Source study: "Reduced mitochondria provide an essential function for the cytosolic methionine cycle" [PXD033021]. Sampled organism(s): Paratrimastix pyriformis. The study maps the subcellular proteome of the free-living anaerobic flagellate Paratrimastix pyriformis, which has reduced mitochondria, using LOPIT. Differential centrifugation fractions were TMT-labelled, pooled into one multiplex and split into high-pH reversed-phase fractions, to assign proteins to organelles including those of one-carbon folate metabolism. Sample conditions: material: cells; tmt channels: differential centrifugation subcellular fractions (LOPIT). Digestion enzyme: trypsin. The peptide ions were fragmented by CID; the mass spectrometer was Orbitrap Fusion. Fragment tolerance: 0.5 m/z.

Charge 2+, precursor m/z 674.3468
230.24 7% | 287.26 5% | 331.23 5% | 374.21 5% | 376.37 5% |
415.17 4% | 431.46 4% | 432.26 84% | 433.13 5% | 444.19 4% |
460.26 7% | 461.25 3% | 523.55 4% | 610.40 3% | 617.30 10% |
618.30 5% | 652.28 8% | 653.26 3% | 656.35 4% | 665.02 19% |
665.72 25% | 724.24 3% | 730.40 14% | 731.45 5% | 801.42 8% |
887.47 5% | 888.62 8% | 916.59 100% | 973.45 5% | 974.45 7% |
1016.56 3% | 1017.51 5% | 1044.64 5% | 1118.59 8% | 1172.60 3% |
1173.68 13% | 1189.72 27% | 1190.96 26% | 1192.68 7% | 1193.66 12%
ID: [TMT6plex]-GSGWIADGAER [0.99]
PTMs: a TMT 6/10/11-plex tag on the N-terminus
From protein: Calcium-binding EF-hand family protein (PAPYR_10148, A0ABQ8U8A5)
Location: 38-48
Species: Paratrimastix pyriformis
Order taken from the database: G3-W4
Peak annotations: 916.59 (b7) | 432.26 (y4) | 665.02 (p-H2O++) | 730.40 (b5) | 1173.68 (b10) | 617.30 (b4) | 801.42 (b6) | 974.45 (y9) | 374.21 (b2) | 973.45 (b8) | 287.26 (b1) | 1044.64 (b9) | 433.13 (y4 13C) | 415.17 (y4-NH3) | 1016.56 (a9)